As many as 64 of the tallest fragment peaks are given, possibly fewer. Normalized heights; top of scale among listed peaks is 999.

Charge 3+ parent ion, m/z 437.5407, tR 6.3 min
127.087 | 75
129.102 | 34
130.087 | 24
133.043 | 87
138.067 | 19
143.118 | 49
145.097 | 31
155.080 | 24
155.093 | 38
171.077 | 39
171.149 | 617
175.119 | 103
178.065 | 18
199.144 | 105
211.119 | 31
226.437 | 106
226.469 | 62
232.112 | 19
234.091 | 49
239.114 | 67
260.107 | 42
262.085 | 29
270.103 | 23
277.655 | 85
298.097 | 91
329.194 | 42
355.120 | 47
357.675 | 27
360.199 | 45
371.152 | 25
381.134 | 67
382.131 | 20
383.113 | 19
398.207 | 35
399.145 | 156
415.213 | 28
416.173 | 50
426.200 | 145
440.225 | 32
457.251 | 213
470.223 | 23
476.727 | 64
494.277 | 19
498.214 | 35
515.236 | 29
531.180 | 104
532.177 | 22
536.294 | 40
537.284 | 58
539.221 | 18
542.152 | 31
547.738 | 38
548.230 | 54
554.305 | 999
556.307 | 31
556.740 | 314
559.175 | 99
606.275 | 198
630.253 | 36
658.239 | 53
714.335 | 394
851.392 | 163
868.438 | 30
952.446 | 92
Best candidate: VVC[+57.0215]THC[+57.0215]PPGQR
Reliability: confident, 99%
Chemical formula: C53H87N19O16S2 | Calculated mass: 1309.6020 Da | Matched intensity: 81% | Protein match: Laminin subunit gamma-3 (LAMC3, Q9Y6N6) | Peptide ends: one end was not made by the enzyme
Matched peaks: 127.087 [internal PG-CO]; 133.043 [imm. C(cam)]; 155.080 [internal PG]; 171.149 [a2]; 175.119 [y1]; 199.144 [b2]; 211.119 [internal TH-CO]; 232.112 [internal VC[+57.0215]-CO]; 234.091 [internal C[+57.0215]T-CO]; 239.114 [internal TH]; 260.107 [internal VC[+57.0215]]; 262.085 [internal C[+57.0215]T]; 270.103 [internal HC[+57.0215]-CO]; 277.655 [y5^2]; 298.097 [internal HC[+57.0215]]; 357.675 [y6^2]; 360.199 [y3]; 381.134 [internal C[+57.0215]TH-H2O]; 399.145 [internal C[+57.0215]TH]; 426.200 [y7^2]; 440.225 [y4-NH3]; 457.251 [y4]; 476.727 [y8^2]; 498.214 [internal VC[+57.0215]TH]; 537.284 [y5-NH3]; 547.738 [y9-H2O^2]; 548.230 [y9-NH3^2]; 554.305 [y5]; 556.740 [y9^2]; 559.175 [internal C[+57.0215]THC[+57.0215]]; 606.275 [y10^2]; 714.335 [y6]; 851.392 [y7]; 952.446 [y8]

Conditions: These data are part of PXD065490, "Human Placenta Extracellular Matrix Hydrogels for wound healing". The biological material was derived from Homo sapiens. Sample conditions: material: decellularized placental extracellular matrix. Protease used: trypsin. MS instrument: Orbitrap Exploris 480.